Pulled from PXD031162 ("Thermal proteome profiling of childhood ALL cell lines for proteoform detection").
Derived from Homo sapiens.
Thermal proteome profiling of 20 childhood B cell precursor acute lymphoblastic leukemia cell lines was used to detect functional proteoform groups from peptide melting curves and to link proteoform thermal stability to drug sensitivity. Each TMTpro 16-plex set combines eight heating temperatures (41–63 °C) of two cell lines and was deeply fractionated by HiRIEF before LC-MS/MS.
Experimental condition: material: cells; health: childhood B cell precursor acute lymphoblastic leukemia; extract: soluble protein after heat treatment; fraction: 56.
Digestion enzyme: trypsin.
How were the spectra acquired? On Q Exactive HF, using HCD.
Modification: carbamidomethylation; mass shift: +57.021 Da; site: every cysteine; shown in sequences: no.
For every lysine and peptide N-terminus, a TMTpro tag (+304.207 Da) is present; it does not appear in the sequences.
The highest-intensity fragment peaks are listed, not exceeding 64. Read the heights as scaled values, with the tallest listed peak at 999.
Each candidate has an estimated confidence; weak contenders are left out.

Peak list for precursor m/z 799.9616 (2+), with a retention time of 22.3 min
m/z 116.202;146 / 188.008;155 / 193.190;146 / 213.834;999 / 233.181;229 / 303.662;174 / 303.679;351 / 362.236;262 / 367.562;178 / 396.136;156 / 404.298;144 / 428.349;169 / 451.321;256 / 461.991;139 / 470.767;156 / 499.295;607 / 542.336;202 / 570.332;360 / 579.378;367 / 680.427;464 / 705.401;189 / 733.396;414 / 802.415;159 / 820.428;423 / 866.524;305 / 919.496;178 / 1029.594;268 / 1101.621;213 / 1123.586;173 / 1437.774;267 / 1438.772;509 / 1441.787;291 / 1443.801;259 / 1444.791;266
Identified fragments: {"b1": 362.24, "y1": 451.32, "b2": 499.30, "a3": 542.34, "b3": 570.33, "y3": 579.38, "y4": 680.43, "a4": 705.40, "b4": 733.40, "b5-H2O": 802.42, "b5": 820.43, "y6": 866.52, "b6": 919.50, "y7": 1029.59}
Interpretation: GHAYSVTGAK
Certainty: 0.99
Also possible: none in contention
Mods: only the fixed ones
Calculated monoisotopic mass: 1597.9073 Da
Bonds covered: 8 of 9
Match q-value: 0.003
Species: Homo sapiens
Stretches of unproven order: G8-A9